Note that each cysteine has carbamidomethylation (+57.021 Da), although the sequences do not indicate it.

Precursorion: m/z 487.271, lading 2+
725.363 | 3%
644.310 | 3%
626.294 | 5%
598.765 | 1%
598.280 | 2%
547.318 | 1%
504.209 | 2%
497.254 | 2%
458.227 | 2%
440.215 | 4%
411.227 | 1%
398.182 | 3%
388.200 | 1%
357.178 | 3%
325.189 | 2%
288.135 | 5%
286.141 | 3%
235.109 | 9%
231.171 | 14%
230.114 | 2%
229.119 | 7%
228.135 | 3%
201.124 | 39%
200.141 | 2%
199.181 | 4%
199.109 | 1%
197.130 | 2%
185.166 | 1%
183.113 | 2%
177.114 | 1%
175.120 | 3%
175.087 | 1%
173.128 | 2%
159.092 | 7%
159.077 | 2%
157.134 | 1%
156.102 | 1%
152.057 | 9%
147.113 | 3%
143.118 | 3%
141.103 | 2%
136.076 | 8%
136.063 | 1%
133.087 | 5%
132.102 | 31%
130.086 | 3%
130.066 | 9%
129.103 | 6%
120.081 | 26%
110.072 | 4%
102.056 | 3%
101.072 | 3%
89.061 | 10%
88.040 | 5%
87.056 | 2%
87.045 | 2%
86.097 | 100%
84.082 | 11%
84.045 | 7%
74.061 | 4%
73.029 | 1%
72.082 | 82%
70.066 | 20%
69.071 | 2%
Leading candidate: DLGATWVVL
Confidence in the match: 99%
Alternative assignments: nothing close
Modified residues: none; Elemental formula: C46H72N10O13; Matched intensity: 62%; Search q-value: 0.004; Protein: Triosephosphate isomerase (Tpi1, P17751); Residues: 86-94; Termini: one end was not made by the enzyme; Stretches of unproven order: D1-L2
Annotation: 72.082 (imm(V)) | 74.061 (imm(T)) | 86.097 (imm(L/I)) | 88.040 (a1) | 132.102 (y1) | 159.092 (imm(W)) | 201.124 (a2) | 229.119 (b2) | 230.114 (int. GAT) | 231.171 (y2) | 286.141 (b3) | 288.135 (int. TW) | 357.178 (b4) | 440.215 (b5-H2O) | 458.227 (b5) | 626.294 (b6-H2O) | 644.310 (b6) | 725.363 (b7-H2O)

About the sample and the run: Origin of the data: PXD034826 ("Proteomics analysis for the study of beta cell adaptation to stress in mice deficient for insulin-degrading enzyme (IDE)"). This one is from Mus musculus. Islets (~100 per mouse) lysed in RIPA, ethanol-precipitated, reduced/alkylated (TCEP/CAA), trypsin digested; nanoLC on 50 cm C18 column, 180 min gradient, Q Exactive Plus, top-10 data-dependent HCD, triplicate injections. The sample: strain: NOD; material: pancreatic islets. Proteolytic enzyme: trypsin. Charge deconvolution was applied to those fragments whose charge was readable.